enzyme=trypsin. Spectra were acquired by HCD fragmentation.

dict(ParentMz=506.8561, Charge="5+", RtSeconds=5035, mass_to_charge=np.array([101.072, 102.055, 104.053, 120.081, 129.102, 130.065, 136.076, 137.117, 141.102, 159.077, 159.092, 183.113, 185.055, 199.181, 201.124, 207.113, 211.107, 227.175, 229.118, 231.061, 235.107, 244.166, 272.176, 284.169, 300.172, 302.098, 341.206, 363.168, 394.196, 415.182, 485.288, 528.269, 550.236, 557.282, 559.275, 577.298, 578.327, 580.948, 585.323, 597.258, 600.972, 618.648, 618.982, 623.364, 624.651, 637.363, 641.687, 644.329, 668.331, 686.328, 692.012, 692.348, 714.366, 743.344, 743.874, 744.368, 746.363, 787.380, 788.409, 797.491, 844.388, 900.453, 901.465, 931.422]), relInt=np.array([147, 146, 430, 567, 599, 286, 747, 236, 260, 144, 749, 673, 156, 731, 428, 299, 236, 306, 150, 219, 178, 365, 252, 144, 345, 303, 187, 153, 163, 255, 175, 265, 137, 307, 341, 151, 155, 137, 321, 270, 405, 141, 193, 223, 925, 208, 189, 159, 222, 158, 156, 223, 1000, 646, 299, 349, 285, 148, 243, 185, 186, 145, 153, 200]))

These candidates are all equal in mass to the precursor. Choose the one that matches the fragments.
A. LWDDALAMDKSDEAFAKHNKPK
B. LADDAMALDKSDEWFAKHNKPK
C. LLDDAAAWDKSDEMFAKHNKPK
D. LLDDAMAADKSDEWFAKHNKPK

D
Matching b and y ions: 6 for A, 8 for B, 7 for C and 12 for D.

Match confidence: almost certain, 99%
Fragment ions:
mz,ion
624.65,y16^3
159.09,imm W
199.18,a2
129.10,y1-18
120.08,imm F
104.05,imm M
600.97,y15^3
244.17,y2
744.37,y12^2+i
227.18,b2
302.10,internal-DDA
743.87,y12^2
528.27,b5
415.18,internal-LDDA
623.36,y5
692.35,y18^3+i
668.33,y17^3
485.29,y8^2
692.01,y18^3
578.33,y9^2
577.30,y14^3
102.06,imm E